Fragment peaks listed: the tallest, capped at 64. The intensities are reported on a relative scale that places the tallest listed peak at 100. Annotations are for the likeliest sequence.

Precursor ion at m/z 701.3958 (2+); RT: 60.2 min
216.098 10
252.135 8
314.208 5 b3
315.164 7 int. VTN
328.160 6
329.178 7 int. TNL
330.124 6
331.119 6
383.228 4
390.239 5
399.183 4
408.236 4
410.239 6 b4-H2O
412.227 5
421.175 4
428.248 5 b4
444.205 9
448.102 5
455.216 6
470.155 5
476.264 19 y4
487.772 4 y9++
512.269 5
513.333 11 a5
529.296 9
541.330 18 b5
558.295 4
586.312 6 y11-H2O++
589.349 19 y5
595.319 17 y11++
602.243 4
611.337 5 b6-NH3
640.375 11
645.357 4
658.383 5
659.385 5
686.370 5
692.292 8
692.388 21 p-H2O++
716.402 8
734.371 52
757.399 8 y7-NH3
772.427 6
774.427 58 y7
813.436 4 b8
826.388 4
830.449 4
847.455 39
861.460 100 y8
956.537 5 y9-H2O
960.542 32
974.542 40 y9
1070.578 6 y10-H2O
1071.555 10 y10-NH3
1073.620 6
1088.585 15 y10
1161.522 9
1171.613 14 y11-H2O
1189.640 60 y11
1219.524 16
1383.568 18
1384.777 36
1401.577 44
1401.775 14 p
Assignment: LVTNLSGQLSELK (near certain)
Chemical formula: C61H108N16O21 | Calculated mass: 1400.7875 Da | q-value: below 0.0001 | Observed mass: 1400.777 Da

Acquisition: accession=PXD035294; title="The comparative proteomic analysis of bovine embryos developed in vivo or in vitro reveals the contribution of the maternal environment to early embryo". The material is from Bos taurus. Protease used: trypsin. MS/MS acquired on timsTOF.